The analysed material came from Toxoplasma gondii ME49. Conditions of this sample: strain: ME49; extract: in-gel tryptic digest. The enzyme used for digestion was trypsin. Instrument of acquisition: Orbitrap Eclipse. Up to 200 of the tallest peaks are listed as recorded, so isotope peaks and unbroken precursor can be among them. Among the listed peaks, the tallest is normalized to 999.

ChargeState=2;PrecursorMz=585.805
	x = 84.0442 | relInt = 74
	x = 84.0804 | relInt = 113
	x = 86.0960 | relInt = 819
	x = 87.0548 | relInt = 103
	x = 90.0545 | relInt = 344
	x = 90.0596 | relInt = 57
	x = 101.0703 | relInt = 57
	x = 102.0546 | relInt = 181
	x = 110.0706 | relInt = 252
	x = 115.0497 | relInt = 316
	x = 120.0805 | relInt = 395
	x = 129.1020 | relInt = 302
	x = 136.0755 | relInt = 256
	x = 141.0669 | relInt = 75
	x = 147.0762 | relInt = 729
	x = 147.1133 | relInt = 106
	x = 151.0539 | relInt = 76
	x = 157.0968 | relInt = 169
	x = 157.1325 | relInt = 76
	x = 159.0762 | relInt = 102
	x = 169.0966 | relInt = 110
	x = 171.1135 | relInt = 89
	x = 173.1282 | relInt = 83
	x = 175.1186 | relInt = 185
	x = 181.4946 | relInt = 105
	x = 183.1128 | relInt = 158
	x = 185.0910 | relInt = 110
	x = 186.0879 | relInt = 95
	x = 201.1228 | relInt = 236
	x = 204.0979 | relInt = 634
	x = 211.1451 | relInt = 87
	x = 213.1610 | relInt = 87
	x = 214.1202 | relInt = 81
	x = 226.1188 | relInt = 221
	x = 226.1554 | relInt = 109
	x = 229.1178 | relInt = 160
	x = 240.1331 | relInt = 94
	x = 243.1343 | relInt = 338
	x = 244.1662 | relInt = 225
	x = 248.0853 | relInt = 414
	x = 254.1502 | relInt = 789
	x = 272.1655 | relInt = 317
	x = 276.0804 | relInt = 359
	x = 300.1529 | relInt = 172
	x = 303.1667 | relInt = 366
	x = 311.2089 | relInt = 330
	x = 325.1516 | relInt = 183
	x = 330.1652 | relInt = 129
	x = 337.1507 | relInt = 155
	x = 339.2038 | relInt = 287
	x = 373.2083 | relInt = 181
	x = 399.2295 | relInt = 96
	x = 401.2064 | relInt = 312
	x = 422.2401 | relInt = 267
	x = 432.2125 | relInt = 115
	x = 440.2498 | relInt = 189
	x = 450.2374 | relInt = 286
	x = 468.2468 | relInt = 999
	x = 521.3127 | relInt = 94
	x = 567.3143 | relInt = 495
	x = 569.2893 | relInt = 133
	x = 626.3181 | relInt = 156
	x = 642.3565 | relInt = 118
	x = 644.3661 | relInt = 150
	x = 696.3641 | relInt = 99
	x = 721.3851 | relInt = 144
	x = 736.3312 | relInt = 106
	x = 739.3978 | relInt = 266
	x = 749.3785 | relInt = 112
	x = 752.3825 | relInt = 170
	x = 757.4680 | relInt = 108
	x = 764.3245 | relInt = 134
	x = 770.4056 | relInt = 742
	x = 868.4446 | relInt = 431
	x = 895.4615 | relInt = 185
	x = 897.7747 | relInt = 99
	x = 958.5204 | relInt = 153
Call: ASLEPAGLEVGGA
Assignment confidence: 0.99
Modified residues: none | Monoisotopic mass: 1169.5928 Da | Protein: Phosphodiesterase (TGME49_280410, A0A125YZR8) | Taxon: Toxoplasma gondii | Neutral mass: 1169.595 Da | Order taken from the database: A1-S2, P5-A6
Matched peaks:
imm(E-H2O)	84.0442
imm(L/I)	86.0960
y1	90.0545
imm(E)	102.0546
b2-H2O	141.0669
y2	147.0762
b2	159.0762
y3-H2O	186.0879
y3	204.0979
VGG internal	214.1202
PAG internal	226.1188
a3	244.1662
b3-H2O	254.1502
b3	272.1655
y4	303.1667
SLE internal	330.1652
PAGL internal	339.2038
a4	373.2083
b4	401.2064
y5	432.2125
PAGLE internal	468.2468
PAGLEV internal	567.3143
b6	569.2893
b7	626.3181
b8-H2O	721.3851
b8	739.3978
y9-H2O	752.3825
y9	770.4056
b9	868.4446